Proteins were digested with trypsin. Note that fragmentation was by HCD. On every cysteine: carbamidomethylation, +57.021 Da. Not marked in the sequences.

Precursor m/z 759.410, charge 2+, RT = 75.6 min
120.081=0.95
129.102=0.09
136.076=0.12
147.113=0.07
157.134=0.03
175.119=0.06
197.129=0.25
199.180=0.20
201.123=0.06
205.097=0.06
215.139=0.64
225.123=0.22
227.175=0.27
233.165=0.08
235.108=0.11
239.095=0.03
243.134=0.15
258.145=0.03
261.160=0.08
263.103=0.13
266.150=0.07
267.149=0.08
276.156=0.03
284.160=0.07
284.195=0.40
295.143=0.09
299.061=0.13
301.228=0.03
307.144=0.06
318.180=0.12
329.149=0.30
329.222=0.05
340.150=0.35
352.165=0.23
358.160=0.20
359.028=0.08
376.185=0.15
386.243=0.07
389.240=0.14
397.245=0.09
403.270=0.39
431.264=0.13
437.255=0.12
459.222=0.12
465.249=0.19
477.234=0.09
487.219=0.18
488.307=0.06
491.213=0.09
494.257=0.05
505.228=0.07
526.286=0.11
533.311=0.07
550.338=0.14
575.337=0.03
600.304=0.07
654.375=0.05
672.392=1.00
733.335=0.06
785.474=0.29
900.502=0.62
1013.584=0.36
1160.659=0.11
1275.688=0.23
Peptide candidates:
* EIDFLDIPSVLEK (99%)
Modified residues: none; Calculated monoisotopic mass: 1516.8025 Da; Bonds covered: 11 of 12; Observed mass: 1516.805 Da
Peak identities: Imm-F at 120.081; y1-H2O at 129.102; y1 at 147.113; a2 at 215.139; b2-H2O at 225.123; int. FL-CO at 233.165; int. DF-CO at 235.108; b2 at 243.134; y2-H2O at 258.145; int. FL at 261.160; int. DF at 263.103; int. PSV-H2O at 266.150; y2 at 276.156; int. PSV at 284.160; b3-H2O at 340.150; b3 at 358.160; int. IDF at 376.185; y3 at 389.240; int. IPSV at 397.245; a4 at 477.234; b4-H2O at 487.219; y4 at 488.307; int. DFLD at 491.213; b4 at 505.228; int. PSVLE at 526.286; y5 at 575.337; b5-H2O at 600.304; y6-H2O at 654.375; y6 at 672.392; b6 at 733.335; y7 at 785.474; y8 at 900.502; y9 at 1013.584; y10 at 1160.659; y11 at 1275.688